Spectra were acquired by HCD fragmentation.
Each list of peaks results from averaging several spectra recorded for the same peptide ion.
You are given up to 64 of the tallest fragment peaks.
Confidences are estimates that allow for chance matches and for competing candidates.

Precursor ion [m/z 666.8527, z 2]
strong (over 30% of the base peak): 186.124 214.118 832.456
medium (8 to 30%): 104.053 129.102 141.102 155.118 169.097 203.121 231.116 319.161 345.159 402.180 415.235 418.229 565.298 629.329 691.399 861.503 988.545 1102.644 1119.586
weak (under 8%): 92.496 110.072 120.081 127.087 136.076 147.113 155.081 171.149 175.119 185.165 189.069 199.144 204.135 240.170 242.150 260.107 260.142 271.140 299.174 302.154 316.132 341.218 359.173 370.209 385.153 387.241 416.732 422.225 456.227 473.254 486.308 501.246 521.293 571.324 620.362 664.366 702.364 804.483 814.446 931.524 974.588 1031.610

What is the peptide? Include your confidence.
* NVMGVPAVFVN[Deamidated]GK (prob. 0.99)

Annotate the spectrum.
{"imm(M)": 104.053, "imm(F)": 120.081, "y1-H2O": 129.102, "PA-CO internal": 141.102, "y1": 147.113, "PA internal": 169.097, "a2": 186.124, "MG internal": 189.069, "VM-CO internal": 203.121, "y2": 204.135, "b2": 214.118, "VM internal": 231.116, "y3": 319.161, "b3": 345.159, "b4-NH3": 385.153, "b4": 402.180, "PAVF internal": 415.235, "y8²⁺": 416.732, "y4": 418.229, "a5": 473.254, "b5": 501.246, "y5": 565.298, "PAVFVN[Deamidated] internal": 629.329, "y6": 664.366, "y8": 832.456, "y9": 931.524, "y10": 988.545, "y11": 1119.586}

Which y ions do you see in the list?
y1, y2, y3, y4, y5, y6, y8, y9, y10 and y11.